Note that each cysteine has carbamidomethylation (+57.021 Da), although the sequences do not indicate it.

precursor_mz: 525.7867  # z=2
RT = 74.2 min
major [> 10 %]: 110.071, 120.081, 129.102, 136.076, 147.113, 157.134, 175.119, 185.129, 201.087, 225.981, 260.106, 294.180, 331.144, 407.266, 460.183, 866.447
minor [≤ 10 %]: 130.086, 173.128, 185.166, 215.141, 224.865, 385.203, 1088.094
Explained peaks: 147.113 [y1 +K] | 294.180 [y2 +F] | 407.266 [y3 +I] | 866.447 [y7] | 185.129 [b2 +AL] | 385.203 [b4 +EA] | 129.102 [y1-H2O] | 130.086 [y1-NH3] | 157.134 [a2] | 201.087 [int EA] | 260.106 [int MQ] | 331.144 [int AMQ] | 460.183 [int EAMQ] | 120.081 [Imm-F]
Possible peptides:
1. ALEAMQIFK: tentative
2. AIEAMQIFK: tentative
Mass alone cannot separate the I and L versions.

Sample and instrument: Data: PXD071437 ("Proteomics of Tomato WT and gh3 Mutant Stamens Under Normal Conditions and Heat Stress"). The material is from Solanum lycopersicum. The sample: strain: Micro-Tom; material: stamens from 10 mm floral buds. The proteins had been digested by trypsin. The instrument used was Q Exactive.